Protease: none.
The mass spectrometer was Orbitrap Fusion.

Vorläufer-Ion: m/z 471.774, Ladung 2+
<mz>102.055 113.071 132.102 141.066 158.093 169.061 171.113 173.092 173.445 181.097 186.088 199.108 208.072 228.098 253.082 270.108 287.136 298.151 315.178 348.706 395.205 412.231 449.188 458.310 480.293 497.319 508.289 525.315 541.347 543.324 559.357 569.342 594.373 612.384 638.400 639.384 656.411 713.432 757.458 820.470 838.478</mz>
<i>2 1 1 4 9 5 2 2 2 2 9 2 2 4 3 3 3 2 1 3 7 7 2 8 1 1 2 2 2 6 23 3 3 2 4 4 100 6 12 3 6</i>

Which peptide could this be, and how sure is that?
NATPTGRIL - confident

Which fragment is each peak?
132.102  y1
158.093  a2
169.061  b2-NH3
171.113  int TP-CO
173.092  int AT
181.097  int TP-H2O
186.088  b2
199.108  int TP
270.108  b3-NH3
287.136  b3
315.178  int TGR
412.231  int PTGR
458.310  y4
525.315  int PTGRI
541.347  y5-H2O
559.357  y5
638.400  y6-H2O
639.384  y6-NH3
656.411  y6
757.458  y7

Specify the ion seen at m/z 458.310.
Identity of m/z 458.310: y4 - the last 4 residues (GRIL), charge 1+.

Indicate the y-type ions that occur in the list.
y1, y4, y5, y6 and y7.